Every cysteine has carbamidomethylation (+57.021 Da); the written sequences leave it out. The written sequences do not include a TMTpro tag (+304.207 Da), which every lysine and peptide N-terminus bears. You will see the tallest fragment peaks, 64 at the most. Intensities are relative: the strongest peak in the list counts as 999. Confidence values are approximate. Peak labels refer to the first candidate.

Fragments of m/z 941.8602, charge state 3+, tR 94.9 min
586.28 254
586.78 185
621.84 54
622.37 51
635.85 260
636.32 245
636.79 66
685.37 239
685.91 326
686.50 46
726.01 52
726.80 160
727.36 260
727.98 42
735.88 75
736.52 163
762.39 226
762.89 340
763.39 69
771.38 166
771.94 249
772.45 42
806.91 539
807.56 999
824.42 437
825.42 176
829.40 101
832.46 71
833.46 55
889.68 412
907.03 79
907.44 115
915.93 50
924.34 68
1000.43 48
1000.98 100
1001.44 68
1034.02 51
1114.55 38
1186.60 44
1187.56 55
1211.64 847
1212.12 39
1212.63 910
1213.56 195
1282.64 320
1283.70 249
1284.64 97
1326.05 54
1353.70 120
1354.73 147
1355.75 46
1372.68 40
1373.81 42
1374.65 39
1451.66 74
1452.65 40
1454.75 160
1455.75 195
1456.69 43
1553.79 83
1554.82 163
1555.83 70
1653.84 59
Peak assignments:
- 829.40: y8+
- 1114.55: y11+
- 1211.64: y12+
- 1282.64: y13+
- 1353.70: y14+
- 1454.75: y15+
- 1553.79: y16+
- 1000.98: y20++
- 824.42: b5+
- 586.28: b8++
- 635.85: b9++
- 685.37: b10++
- 735.88: b11++
- 771.94: b12++
- 806.91: b13++
- 762.39: b12-H2O++
- 825.42: b5+ isotope
- 1283.70: y13+ isotope
Best hit: GTVFDLPHVVTAAPATLAVQGLADR
Probability correct: 0.90
Also possible: none found
Calculated mass: 2822.5615 Da
Explained intensity: 40%
Backbone bonds with an ion: 9 of 24
Taxon: Streptomyces formicae
Precursor neutral mass: 2822.559 Da
Residues the ladder does not order: G1-D5, L6-H8, A15-L17, A18-R25

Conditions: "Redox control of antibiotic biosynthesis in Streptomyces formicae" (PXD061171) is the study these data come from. The sample was prepared from Streptomyces formicae. The study examines how the formicamycin biosynthetic gene cluster in Streptomyces formicae is regulated by its pathway-specific regulators, including the redox-sensitive MarR-family repressor ForJ. Whole-cell proteomics compared wild type with a forJ deletion mutant grown on solid medium, using TMT16plex multiplexing with high-pH reversed-phase fractionation. Recorded for this sample: material: whole-cell biomass; medium: SFM agar; time: 5 days growth. Enzyme used for proteolysis: trypsin. Peptides were fragmented with CID and the spectra were recorded on Orbitrap Eclipse. Expect fragment mass errors of up to 0.5 m/z.